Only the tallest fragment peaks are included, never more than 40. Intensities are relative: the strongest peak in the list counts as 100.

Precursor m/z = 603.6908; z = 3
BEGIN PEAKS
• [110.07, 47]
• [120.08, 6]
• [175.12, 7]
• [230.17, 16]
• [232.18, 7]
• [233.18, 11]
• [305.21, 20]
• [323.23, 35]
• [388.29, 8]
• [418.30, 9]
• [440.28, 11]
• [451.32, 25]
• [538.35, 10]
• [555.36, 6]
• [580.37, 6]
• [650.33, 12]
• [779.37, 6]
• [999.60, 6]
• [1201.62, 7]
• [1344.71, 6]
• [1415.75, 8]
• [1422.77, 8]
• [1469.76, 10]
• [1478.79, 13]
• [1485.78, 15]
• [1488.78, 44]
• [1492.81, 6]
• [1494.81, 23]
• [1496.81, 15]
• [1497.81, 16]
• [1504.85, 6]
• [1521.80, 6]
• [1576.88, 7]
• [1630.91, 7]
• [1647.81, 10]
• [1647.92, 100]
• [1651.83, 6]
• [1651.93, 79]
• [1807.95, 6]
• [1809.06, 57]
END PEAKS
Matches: {"(+304.21)-TEDEFK(+304.21)K(+304.21)": "90%"}
Modifications: a TMTpro tag on the N-terminus, a TMTpro tag on K6 and a TMTpro tag on K7
Explained intensity: 19%
Cleavages seen: 3 of 6
Organism: Rattus norvegicus
Neutral mass: 1808.051 Da
Order not fixed by the main ion series: T1-D3, F5-K6
Assigned peaks:
BEGIN PEAKS
• [110.07, 47] = unassigned
• [120.08, 6] = Imm-F
• [175.12, 7] = unassigned
• [230.17, 16] = unassigned
• [232.18, 7] = unassigned
• [233.18, 11] = unassigned
• [305.21, 20] = tag ion
• [323.23, 35] = unassigned
• [388.29, 8] = unassigned
• [418.30, 9] = unassigned
• [440.28, 11] = unassigned
• [451.32, 25] = y1+
• [538.35, 10] = unassigned
• [555.36, 6] = unassigned
• [580.37, 6] = y4++
• [650.33, 12] = b3+
• [779.37, 6] = b4+
• [999.60, 6] = unassigned
• [1201.62, 7] = unassigned
• [1344.71, 6] = unassigned
• [1415.75, 8] = unassigned
• [1422.77, 8] = unassigned
• [1469.76, 10] = unassigned
• [1478.79, 13] = unassigned
• [1485.78, 15] = unassigned
• [1488.78, 44] = unassigned
• [1492.81, 6] = unassigned
• [1494.81, 23] = unassigned
• [1496.81, 15] = unassigned
• [1497.81, 16] = unassigned
• [1504.85, 6] = unassigned
• [1521.80, 6] = unassigned
• [1576.88, 7] = unassigned
• [1630.91, 7] = unassigned
• [1647.81, 10] = unassigned
• [1647.92, 100] = unassigned
• [1651.83, 6] = unassigned
• [1651.93, 79] = unassigned
• [1807.95, 6] = unassigned
• [1809.06, 57] = prec+
END PEAKS

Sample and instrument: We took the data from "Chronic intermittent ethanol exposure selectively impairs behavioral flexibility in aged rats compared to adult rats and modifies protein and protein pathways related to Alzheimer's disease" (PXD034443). Organism(s): Rattus norvegicus. Sample conditions: material: hippocampus; time: aged (70 weeks old at start); tmt mix: ethanol gavage and water gavage rats; fraction: 3. Cleaved with trypsin. The mass spectrometer was Q Exactive HF.